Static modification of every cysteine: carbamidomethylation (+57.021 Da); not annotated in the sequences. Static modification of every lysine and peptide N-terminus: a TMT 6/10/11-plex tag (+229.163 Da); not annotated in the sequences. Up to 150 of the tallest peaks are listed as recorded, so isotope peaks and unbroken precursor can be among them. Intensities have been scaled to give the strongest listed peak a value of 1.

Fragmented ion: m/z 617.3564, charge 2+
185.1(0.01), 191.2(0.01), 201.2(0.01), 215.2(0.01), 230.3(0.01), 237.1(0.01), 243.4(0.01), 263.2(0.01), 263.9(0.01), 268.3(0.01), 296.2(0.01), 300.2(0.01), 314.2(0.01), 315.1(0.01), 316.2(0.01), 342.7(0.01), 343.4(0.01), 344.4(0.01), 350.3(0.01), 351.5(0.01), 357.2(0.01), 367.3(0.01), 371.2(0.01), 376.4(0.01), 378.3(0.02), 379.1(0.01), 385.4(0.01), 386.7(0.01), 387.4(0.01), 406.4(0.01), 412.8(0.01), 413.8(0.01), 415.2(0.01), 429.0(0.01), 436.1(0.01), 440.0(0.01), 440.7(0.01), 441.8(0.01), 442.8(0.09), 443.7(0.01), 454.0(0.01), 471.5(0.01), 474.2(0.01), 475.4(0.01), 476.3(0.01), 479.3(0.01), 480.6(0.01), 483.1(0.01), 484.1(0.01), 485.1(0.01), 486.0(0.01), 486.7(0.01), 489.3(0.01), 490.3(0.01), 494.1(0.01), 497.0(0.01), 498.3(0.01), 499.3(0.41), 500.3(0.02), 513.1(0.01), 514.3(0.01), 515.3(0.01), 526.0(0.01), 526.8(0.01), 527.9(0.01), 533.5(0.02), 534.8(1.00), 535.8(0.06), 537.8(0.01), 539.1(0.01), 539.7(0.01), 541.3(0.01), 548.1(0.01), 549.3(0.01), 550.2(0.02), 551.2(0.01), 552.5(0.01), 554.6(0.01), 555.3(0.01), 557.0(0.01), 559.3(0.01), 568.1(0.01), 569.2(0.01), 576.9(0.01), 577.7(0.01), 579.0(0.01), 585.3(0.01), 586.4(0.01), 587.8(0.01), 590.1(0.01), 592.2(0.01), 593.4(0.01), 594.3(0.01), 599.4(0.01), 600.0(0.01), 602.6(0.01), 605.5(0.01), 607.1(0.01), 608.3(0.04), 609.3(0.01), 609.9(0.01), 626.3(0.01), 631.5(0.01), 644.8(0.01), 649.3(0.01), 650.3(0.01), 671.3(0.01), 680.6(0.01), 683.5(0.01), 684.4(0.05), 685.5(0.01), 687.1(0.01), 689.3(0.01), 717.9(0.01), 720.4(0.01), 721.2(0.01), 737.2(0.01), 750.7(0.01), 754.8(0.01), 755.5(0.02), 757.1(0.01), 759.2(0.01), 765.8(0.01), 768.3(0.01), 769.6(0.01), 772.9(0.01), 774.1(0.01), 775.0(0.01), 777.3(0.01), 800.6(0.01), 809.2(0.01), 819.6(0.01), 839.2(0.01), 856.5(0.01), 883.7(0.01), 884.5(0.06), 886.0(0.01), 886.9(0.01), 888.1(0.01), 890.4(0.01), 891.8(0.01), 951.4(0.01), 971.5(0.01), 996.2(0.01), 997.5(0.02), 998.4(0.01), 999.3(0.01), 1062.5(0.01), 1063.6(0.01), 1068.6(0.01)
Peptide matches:
  NAVAVAELAF [0.90]
PTMs: only the fixed ones
Chemical formula: C54[13C]4H93N12[15N]O16
Calculated mass: 1232.6968 Da
Precursor mass error: +1.2 ppm
Explained intensity: 13%
Cleavages seen: 2 of 9
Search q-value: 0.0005
Source protein: Phosphoglycerate dehydrogenase (PAPYR_6384, A0ABQ8UHT1)
Residues: 122-131
Specificity: one end was not made by the enzyme
Residues the ladder does not order: N1-V5, A6-E7, L8-F10
Identified fragments:
442.8	b7^2
884.5	b7
684.4	b5
608.3	p-H2O^2
550.2	y5
551.2	y5+i
685.5	b5+i

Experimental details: This sample is of Paratrimastix pyriformis origin. Experimental condition: material: cells; tmt channels: differential centrifugation subcellular fractions (LOPIT). Proteins were proteolysed with trypsin. Mass spectrometer: Orbitrap Fusion. Fragmentation method: CID. Fragment masses are of low resolution, good to about 0.5 m/z.